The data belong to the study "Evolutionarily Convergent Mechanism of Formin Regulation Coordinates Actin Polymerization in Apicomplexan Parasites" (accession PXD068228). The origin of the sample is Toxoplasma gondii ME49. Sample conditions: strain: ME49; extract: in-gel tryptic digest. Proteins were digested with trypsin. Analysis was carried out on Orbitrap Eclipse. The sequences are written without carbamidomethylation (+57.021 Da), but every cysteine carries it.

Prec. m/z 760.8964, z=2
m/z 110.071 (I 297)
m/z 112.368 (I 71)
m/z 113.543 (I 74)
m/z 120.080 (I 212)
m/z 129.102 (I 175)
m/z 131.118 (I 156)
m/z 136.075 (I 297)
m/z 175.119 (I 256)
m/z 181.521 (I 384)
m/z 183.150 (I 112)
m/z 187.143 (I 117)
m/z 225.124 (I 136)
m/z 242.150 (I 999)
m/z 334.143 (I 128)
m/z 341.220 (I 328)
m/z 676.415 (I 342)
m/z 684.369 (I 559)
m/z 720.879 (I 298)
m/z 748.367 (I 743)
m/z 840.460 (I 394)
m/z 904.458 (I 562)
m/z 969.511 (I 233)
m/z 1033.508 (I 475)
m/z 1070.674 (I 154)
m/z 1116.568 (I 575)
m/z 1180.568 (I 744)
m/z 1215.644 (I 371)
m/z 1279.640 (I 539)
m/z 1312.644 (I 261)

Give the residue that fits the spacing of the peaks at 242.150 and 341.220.
Between the peaks lies a gap of 99.070, matching valine (V), for which the residue mass is 99.068.

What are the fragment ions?
y1 175.12 | y6 748.37 | y8 904.46 | y9 1033.51 | y10 1180.57 | y11 1279.64 | b2 242.15 | b3 341.22 | y6-CH4SO 684.37 | y8-CH4SO 840.46 | y10-CH4SO 1116.57 | y11-CH4SO 1215.64 | b2-NH3 225.12 | int(FEG) 334.14 | F immonium 120.08

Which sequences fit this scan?
LQVFEGVPTM(ox)VER - near certain, 99%